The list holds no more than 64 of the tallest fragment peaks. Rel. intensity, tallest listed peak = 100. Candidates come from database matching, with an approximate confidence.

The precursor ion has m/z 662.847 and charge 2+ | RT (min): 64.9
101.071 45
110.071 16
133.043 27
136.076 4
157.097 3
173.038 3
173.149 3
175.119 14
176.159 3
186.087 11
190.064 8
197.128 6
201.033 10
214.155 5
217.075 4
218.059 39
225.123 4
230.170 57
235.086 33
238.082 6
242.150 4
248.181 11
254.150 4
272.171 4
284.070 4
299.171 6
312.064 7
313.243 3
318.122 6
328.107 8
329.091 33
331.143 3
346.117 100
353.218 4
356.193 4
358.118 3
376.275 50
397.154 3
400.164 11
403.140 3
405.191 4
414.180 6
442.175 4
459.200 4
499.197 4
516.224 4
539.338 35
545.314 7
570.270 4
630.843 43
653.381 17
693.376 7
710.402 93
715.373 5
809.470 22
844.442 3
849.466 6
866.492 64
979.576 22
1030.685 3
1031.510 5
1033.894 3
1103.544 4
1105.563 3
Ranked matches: {"C[+57.0215]GQLGVGNYK[+229.1629]": 0.99}
Elemental formula: C54[13C]4H94N15[15N]O17S | Calculated monoisotopic mass: 1323.6808 Da | Bond coverage: 8 of 9 | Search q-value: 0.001 | From protein: Serine/threonine-protein kinase Nek9 (Nek9, Q8K1R7) | Protein's organism: Mus musculus
Fragment ions: 101.071 -> imm(Q) | 133.043 -> a1 | 136.076 -> imm(Y) | 157.097 -> internal GV | 186.087 -> internal GQ | 190.064 -> a2 | 214.155 -> internal QL-CO | 218.059 -> b2 | 230.170 -> cleaved tag | 242.150 -> internal QL | 299.171 -> internal GQL | 318.122 -> a3 | 328.107 -> b3-H2O | 329.091 -> b3-NH3 | 346.117 -> b3 | 356.193 -> internal GQLG | 376.275 -> y1 | 442.175 -> b4-NH3 | 459.200 -> b4 | 499.197 -> b5-NH3 | 516.224 -> b5 | 539.338 -> y2 | 653.381 -> y3 | 693.376 -> y4-NH3 | 710.402 -> y4 | 809.470 -> y5 | 849.466 -> y6-NH3 | 866.492 -> y6 | 979.576 -> y7

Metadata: Material from Mus musculus was analysed. Proteolytic enzyme: trypsin. Run on Q Exactive, fragmented with HCD.